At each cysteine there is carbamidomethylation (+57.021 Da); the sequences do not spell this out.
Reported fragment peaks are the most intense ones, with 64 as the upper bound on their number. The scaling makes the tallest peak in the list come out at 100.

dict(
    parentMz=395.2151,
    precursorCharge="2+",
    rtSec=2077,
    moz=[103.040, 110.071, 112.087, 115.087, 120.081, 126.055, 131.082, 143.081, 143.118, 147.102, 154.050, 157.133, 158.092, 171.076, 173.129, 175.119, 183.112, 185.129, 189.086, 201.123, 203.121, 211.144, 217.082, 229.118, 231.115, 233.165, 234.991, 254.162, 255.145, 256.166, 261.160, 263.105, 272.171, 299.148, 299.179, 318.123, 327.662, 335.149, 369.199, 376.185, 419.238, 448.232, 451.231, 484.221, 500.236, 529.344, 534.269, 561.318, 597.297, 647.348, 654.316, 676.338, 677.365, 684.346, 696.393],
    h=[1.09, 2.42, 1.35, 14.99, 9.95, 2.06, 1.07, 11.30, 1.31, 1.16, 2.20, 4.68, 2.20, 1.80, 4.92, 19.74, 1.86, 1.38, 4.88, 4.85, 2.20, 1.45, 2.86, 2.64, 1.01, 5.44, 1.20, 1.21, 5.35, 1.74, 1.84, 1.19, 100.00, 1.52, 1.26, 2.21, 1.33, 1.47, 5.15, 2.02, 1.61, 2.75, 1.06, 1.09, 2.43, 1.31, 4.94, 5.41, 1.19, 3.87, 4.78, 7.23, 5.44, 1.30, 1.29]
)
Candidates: {"AALFDPR": "likely"}
Measured neutral mass: 788.416 Da
Ions assigned: 112.087 -> immonium R-NH3, 115.087 -> a2, 120.081 -> immonium F, 143.081 -> b2, 157.133 -> internal AL-CO, 158.092 -> y1-NH3, 175.119 -> y1, 185.129 -> internal AL, 233.165 -> internal LF-CO, 254.162 -> y2-H2O, 255.145 -> y2-NH3, 256.166 -> b3, 261.160 -> internal LF, 263.105 -> internal FD, 272.171 -> y2, 376.185 -> internal LFD, 534.269 -> y4, 597.297 -> b6-H2O, 647.348 -> y5

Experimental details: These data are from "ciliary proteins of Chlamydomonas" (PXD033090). Species: Chlamydomonas reinhardtii. Recorded for this sample: strain: 21gr (CC-1690, mt+); genotype: wild type; material: cilia. The sample was digested using trypsin. MS2 spectra: HCD, acquired on Q Exactive HF.